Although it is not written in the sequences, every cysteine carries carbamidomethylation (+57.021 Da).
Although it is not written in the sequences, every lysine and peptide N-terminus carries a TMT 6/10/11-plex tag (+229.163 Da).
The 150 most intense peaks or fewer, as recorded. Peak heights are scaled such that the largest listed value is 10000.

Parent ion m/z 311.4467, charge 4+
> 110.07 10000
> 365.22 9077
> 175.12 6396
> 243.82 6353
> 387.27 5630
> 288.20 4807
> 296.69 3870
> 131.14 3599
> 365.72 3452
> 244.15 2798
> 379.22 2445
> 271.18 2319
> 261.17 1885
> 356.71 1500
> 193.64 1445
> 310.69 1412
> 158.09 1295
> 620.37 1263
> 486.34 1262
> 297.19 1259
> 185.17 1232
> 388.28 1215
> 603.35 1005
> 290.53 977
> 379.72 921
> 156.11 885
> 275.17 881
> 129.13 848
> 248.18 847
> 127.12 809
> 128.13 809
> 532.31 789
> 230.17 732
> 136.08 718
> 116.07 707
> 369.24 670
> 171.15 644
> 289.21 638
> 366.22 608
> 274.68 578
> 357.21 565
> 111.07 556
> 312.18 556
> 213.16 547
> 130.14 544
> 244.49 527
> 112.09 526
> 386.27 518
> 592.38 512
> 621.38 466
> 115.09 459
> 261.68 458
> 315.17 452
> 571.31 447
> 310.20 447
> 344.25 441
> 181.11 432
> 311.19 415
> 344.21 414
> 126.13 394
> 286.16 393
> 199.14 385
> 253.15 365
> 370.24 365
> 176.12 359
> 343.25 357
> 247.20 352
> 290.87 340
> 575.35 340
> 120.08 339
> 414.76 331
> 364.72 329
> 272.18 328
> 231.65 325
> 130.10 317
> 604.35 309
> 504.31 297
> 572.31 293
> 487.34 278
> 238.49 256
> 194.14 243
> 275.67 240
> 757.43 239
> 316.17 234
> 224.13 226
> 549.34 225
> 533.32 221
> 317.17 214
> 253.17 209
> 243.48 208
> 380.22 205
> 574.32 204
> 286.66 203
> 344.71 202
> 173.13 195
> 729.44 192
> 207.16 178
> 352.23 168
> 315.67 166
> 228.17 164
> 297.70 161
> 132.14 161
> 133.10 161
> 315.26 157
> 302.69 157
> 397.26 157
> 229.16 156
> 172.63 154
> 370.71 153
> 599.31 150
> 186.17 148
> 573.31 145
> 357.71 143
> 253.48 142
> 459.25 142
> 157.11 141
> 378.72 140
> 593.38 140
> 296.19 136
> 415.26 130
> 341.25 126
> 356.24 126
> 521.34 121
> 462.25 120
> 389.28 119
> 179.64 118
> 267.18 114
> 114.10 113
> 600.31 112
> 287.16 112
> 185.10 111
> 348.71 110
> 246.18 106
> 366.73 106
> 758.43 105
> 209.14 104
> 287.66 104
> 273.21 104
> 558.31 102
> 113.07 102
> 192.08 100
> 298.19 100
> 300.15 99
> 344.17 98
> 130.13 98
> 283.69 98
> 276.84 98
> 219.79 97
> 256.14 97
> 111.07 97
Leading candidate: RYAHVVLR, secure, 99%
Chemical formula: C54[13C]4H96N17[15N]O12
Calculated mass: 1241.7560 Da
Bond coverage: 7 of 7
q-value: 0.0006
Order taken from the database: none
Assigned peaks: 110.07 = immonium H, 111.07 = immonium H iso1, 112.09 = immonium R-NH3, 126.13 = reporter, 127.12 = reporter, 128.13 = reporter, 129.13 = reporter, 130.13 = reporter, 130.14 = reporter, 131.14 = reporter, 132.14 = reporter iso1, 136.08 = immonium Y, 157.11 = y1-H2O, 158.09 = y1-NH3, 171.15 = int(VV-CO), 175.12 = y1, 176.12 = y1 iso1, 185.17 = int(VL-CO), 186.17 = int(VL-CO) iso1, 193.64 = b1++, 194.14 = b1++ iso1, 199.14 = int(VV), 213.16 = int(VL), 230.17 = cleaved tag, 253.15 = b4+++, 253.48 = b4+++ iso1, 271.18 = y2-NH3, 272.18 = y2-NH3 iso1, 275.17 = b2++, 275.67 = b2++ iso1, 288.20 = y2, 289.21 = y2 iso1, 370.24 = y3-NH3, 370.71 = b4-NH3++, 379.22 = b4++, 379.72 = b4++ iso1, 380.22 = b4++ iso2, 386.27 = b1, 387.27 = y3, 388.28 = y3 iso1, 389.28 = y3 iso2, 486.34 = y4, 487.34 = y4 iso1, 521.34 = a2, 532.31 = b2-NH3, 533.32 = b2-NH3 iso1, 549.34 = b2, 592.38 = a3, 593.38 = a3 iso1, 603.35 = b3-NH3, 604.35 = b3-NH3 iso1, 620.37 = b3, 621.38 = b3 iso1, 729.44 = a4, 757.43 = b4, 758.43 = b4 iso1

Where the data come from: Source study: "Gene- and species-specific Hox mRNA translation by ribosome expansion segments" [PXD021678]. The sample was sourced from Mus musculus. Experimental condition: strain: C3H/10T1/2; material: cell lysate; extract: 4xS1m aptamer RNA pulldown, RNase A eluate. Proteins were digested with trypsin. These are HCD spectra acquired on LTQ Orbitrap Elite.